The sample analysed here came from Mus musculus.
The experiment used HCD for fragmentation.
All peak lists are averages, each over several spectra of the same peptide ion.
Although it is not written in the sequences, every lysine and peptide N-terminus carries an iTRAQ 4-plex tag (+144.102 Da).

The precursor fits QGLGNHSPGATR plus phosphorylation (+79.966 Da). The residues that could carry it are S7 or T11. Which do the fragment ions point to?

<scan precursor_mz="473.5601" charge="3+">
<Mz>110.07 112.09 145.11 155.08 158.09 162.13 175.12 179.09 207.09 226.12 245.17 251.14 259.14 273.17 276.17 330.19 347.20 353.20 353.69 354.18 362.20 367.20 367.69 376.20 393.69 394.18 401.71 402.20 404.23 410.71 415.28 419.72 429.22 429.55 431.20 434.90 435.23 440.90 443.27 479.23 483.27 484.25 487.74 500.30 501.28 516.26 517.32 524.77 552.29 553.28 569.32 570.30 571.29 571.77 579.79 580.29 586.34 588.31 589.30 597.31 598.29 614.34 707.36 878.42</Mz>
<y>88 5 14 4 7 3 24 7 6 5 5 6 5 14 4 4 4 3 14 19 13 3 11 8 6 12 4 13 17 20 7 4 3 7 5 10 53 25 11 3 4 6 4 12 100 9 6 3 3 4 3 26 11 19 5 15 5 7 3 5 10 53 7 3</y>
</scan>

S7 is the site: QGLGNHS(+79.97)PGATR. What is seen for y5++ at 251.14, y4+ at 404.23 and y5+ at 501.28 fits S7 and does not fit T11.

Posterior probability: 99%
Labelled peaks:
y1+: 175.12
y2+: 276.17
y3+: 347.20
y4+: 404.23
y5+: 501.28
y5++: 251.14
b1+: 273.17
b2+: 330.19
b3+: 443.27
b4+: 500.30
b5+: 614.34
b6++: 376.20
y1-NH3+: 158.09
y2-NH3+: 259.14
y5-NH3+: 484.25
y6-H3PO4+: 570.30
y7-H3PO4+: 707.36
y7-H3PO4++: 354.18
y9-H3PO4+: 878.42
y11-H3PO4++: 524.77
b4-NH3+: 483.27
b5-NH3+: 597.31
b6-H2O++: 367.20
b6-NH3++: 367.69
b7-H3PO4++: 410.71
a1+: 245.17
a3+: 415.28
a5+: 586.34
precursor-H3PO4+++: 440.90
internal-PG: 155.08
internal-PGA: 226.12
immonium H: 110.07
immonium R-NH3: 112.09
whole tag: 145.11